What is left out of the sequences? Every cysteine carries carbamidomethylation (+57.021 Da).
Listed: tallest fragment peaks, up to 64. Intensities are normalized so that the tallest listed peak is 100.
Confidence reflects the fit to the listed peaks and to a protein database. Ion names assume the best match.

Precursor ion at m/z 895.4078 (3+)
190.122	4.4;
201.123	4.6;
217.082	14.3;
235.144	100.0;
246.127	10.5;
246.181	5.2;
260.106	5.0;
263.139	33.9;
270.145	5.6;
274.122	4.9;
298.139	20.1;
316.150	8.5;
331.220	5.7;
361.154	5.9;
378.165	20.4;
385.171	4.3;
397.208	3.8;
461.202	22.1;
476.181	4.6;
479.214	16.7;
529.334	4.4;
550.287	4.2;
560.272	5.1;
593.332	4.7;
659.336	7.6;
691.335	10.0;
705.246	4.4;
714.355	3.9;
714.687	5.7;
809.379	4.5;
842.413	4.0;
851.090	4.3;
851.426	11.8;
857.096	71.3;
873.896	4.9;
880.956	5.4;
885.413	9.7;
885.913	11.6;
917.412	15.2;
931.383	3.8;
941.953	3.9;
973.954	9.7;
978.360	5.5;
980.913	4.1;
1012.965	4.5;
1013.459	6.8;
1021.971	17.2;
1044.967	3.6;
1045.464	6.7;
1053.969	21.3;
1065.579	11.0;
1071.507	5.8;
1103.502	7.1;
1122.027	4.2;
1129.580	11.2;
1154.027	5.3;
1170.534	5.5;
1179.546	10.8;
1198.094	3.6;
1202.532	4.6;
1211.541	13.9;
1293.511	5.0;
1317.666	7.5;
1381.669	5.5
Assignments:
246.181: y2
593.332: y5
1129.580: y9
1381.669: y11
691.335: y11++
873.896: y14++
917.412: y15++
973.954: y16++
1053.969: y17++
1103.502: y18++
1154.027: y19++
1211.541: y20++
263.139: b2
378.165: b3
479.214: b4
529.334: y5-CH4SO
1065.579: y9-CH4SO
1317.666: y11-CH4SO
659.336: y11-CH4SO++
885.413: y15-CH4SO++
941.953: y16-CH4SO++
1021.971: y17-CH4SO++
1044.967: y17-H2O++
1045.464: y17-NH3++
1071.507: y18-CH4SO++
1122.027: y19-CH4SO++
1179.546: y20-CH4SO++
1202.532: y20-H2O++
461.202: b4-H2O
560.272: b5-H2O
235.144: a2
201.123: internal TV
217.082: internal DT
246.127: internal CI-CO
260.106: internal VC
274.122: internal CI
298.139: internal VDT-H2O
316.150: internal VDT
361.154: internal TVC
476.181: internal DTVC
885.913: y15-CH4SO++ 13C
Possible peptides: {"YVDTVCISSYDHDHQRDM[Oxidation]TVVK": "almost certain, 99%"}
PTMs: oxidation on M18; Elemental formula: C113H174N32O40S2; Monoisotopic mass: 2683.2007 Da; Share of listed intensity explained: 73%; Cleavages seen: 11 of 21; Source protein: Xanthine-guanine phosphoribosyltransferase (gpt, B6EIE9); Position in protein: 54-75; Organism: Aliivibrio salmonicida; Neutral mass: 2683.202 Da; Order not fixed by the main ion series: Y1-V2, S9-D11, H12-D13, H14-D17, M18-V20, V21-K22

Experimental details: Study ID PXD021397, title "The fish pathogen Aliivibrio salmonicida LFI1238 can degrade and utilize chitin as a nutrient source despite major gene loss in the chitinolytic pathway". The sample comes from Aliivibrio salmonicida LFI1238. The sample: strain: LFI1238; medium: minimal medium with 1% beta-chitin as sole carbon source; time: mid-exponential phase. Proteolytic enzyme: trypsin. Instrument: Q Exactive (fragmentation by HCD).